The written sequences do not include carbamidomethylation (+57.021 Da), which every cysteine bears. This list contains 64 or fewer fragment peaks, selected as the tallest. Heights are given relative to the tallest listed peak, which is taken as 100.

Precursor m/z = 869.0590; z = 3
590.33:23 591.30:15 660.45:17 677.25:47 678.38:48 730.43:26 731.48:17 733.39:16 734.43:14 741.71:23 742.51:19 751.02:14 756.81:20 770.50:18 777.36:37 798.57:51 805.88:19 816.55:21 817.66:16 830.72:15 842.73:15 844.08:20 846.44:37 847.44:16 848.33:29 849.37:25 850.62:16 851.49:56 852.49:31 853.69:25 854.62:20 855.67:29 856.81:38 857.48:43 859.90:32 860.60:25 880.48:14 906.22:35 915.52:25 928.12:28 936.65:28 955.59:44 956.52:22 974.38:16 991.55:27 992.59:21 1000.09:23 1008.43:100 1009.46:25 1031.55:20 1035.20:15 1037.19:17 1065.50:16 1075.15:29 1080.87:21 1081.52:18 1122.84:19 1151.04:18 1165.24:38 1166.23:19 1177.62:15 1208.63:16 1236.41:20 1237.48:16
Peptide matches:
1. ATDDDSGAFGDIAYTIQ[Deamidated]SVSNNGASK	40%
2. ATDDDSGAFGDIAYTIQSVSNN[Deamidated]GASK	20%
3. ATDDDSGAFGDIAYTIQSVSN[Deamidated]NGASK	10%
Precursor neutral mass: 2604.155 Da
Peaks accounted for, taking the likeliest candidate: 590.33 (y6) | 677.25 (y7) | 733.39 (b8) | 751.02 (b15++) | 777.36 (y15++) | 798.57 (b16-H2O++) | 880.48 (b9) | 915.52 (b18++) | 1008.43 (b20++) | 1065.50 (b21++) | 1165.24 (b12) | 1166.23 (b12 iso1) | 1236.41 (b13) | 1237.48 (b13 iso1)

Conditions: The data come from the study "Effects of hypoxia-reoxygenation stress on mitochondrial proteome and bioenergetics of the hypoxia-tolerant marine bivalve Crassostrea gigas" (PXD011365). The sample was obtained from Magallana gigas. Sample conditions: material: gill mitochondria; extract: phosphoprotein-enriched mitochondrial proteins. Proteins were digested with trypsin. Expect fragment mass errors of up to 0.5 m/z.